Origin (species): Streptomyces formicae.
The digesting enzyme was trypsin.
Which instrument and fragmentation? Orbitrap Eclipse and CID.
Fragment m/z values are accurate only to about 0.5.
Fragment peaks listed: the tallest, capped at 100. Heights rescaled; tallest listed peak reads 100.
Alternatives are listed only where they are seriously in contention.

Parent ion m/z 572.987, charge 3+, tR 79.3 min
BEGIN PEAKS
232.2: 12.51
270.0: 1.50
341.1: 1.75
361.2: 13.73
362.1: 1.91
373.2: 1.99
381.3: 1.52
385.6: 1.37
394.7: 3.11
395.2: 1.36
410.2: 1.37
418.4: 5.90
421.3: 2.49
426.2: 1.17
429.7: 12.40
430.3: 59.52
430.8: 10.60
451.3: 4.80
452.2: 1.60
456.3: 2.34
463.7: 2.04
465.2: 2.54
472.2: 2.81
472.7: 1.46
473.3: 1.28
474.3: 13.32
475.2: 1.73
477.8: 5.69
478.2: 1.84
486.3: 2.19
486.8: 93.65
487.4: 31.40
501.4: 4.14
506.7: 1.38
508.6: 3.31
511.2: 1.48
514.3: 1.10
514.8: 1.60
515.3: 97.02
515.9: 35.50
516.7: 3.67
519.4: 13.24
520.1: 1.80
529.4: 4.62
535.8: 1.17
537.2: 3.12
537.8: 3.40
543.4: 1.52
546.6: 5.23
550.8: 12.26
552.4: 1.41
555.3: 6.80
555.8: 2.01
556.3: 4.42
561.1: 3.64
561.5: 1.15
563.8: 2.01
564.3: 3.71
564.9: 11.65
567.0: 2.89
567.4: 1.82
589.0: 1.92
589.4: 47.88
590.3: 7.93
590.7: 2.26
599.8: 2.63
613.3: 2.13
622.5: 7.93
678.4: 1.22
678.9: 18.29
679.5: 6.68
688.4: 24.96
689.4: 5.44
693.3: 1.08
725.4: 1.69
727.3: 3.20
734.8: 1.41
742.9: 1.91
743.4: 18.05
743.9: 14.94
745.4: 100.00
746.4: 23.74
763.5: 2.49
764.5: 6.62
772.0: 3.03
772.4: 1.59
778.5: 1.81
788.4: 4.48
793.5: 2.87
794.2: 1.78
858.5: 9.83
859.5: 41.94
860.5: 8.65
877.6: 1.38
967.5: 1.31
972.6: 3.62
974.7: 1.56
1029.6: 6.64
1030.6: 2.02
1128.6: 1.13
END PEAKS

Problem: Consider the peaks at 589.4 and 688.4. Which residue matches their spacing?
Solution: The two peaks differ by 99.0; this matches valine (V), residue mass 99.1.

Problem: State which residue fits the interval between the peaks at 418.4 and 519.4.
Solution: The separation is 101.0, consistent with threonine (T) at residue mass 101.0.

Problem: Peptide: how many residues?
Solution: Peptide length = 14 residues.

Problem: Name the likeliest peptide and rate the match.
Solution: (+304.21)-LTPGDALGVDLEGR
Conf.: confident, 99%

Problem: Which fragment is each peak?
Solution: 232.2 [y2]; 361.2 [y3]; 362.1 [y3 iso1]; 418.4 [b1]; 429.7 [y8 2+]; 465.2 [y9 2+]; 474.3 [y4]; 475.2 [y4 iso1]; 477.8 [b7-H2O 2+]; 486.8 [b7 2+]; 501.4 [b2-H2O]; 515.3 [b8 2+]; 519.4 [b2]; 564.9 [b9 2+]; 589.4 [y5]; 590.3 [y5 iso1]; 599.8 [y12 2+]; 613.3 [b10-H2O 2+]; 622.5 [b10 2+]; 678.9 [b11 2+]; 688.4 [y6]; 689.4 [y6 iso1]; 743.4 [b12 2+]; 745.4 [y7]; 746.4 [y7 iso1]; 772.0 [b13 2+]; 788.4 [b5]; 858.5 [y8]; 859.5 [b6]; 860.5 [b6 iso1]; 972.6 [b7]; 1029.6 [b8]; 1030.6 [b8 iso1]

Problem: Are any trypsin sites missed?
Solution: It has none.

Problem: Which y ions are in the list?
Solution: y2, y3, y4, y5, y6, y7, y8, y9 and y12.